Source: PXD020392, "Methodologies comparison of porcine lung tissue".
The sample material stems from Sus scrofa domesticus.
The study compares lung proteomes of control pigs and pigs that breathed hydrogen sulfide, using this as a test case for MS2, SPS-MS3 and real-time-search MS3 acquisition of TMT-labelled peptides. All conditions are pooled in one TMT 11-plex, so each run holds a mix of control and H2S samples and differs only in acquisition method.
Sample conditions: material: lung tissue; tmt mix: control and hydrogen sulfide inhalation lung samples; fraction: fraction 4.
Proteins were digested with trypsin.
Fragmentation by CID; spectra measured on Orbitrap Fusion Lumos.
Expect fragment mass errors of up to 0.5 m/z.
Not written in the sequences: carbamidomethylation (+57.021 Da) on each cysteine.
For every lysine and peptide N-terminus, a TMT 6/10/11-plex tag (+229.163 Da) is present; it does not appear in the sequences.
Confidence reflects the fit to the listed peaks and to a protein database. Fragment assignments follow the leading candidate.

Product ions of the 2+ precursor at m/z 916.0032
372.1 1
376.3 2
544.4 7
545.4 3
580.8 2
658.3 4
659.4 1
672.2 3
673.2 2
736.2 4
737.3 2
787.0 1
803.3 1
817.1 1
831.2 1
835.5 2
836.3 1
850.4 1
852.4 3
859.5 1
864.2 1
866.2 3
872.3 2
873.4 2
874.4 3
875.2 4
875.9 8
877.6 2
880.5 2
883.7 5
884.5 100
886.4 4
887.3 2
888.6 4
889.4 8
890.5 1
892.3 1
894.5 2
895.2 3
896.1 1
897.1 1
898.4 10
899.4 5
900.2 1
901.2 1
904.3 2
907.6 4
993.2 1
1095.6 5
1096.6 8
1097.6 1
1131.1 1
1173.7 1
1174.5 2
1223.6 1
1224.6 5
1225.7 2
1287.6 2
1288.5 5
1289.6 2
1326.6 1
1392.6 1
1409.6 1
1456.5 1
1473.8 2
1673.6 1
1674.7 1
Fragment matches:
376.3 y1
544.4 y3
545.4 y3 iso1
658.3 y4
659.4 y4 iso1
736.2 b4
737.3 b4 iso1
1095.6 y8
1224.6 y9
1225.7 y9 iso1
1287.6 b9
Likeliest peptide: EM[Oxidation]TEPLNLNPAK [fairly confident]
Modifications: oxidation on M2
Molecular formula: C74[13C]8H137N17[15N]2O25S
Theoretical neutral mass: 1829.9963 Da
Precursor mass error: -2.4 ppm
Intensity explained: 14%
Backbone bonds with an ion: 5 of 11
Protein match: N-acylneuraminate cytidylyltransferase (CMAS, A0A0B8RZN2)
Position in protein: 189-200
Protein's organism: Sus scrofa
Observed mass: 1829.992 Da
Order not fixed by the main ion series: E1-T3, P5-L8, P10-A11